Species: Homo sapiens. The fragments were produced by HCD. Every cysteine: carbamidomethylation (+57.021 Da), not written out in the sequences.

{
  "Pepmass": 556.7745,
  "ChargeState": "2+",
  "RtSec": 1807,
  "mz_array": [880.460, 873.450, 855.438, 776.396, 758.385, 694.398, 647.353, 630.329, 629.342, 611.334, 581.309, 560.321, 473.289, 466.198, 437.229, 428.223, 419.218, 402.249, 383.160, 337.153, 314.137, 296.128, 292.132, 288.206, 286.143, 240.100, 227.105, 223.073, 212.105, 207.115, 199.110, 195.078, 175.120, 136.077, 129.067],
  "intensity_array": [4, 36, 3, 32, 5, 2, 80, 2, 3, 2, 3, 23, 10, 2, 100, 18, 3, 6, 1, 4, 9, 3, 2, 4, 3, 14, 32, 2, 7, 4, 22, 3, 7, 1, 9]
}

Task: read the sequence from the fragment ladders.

Neutral precursor mass: 1111.534 Da, from m/z 556.7745 at charge 2+.

Starting from water plus a proton (19.018), the y series reads from the C-terminus:
y1 175.120: +156.102 = R
y2 288.206: +113.086 = L/I
y3 402.249: +114.043 = N
y4 473.289: +71.040 = A
y5 560.321: +87.032 = S
y6 647.353: +87.032 = S
y7 776.396: +129.043 = E
y8 873.450: +97.054 = P
What remains between the final y ion and the whole peptide (MH+)? 239.09 = a gap of unknown composition

Reading from the N-terminal end, the b series starts at a proton (1.007):
b 240.100: +239.093 = a gap of unknown composition
b 337.153: +97.053 = P
b 466.198: +129.045 = E

Sequence with mass gaps: [gap 239.093]PESSANLR. Any L could be I.

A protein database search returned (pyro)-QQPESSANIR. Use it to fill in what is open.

239.093 = (pyro)-QQ (calculated 239.091)
Peptide mass: 1111.526 Da (calculated).

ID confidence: 99%
Annotation: 175.120 y1 | 199.110 PE-28 internal | 212.105 a2 | 223.073 b2-17 | 227.105 PE internal | 240.100 b2 | 288.206 y2 | 296.128 PES-18 internal | 314.137 PES internal | 337.153 b3 | 402.249 y3 | 428.223 y8-18^2+ | 437.229 y8^2+ | 466.198 b4 | 473.289 y4 | 560.321 y5 | 629.342 y6-18 | 630.329 y6-17 | 647.353 y6 | 758.385 y7-18 | 776.396 y7 | 855.438 y8-18 | 873.450 y8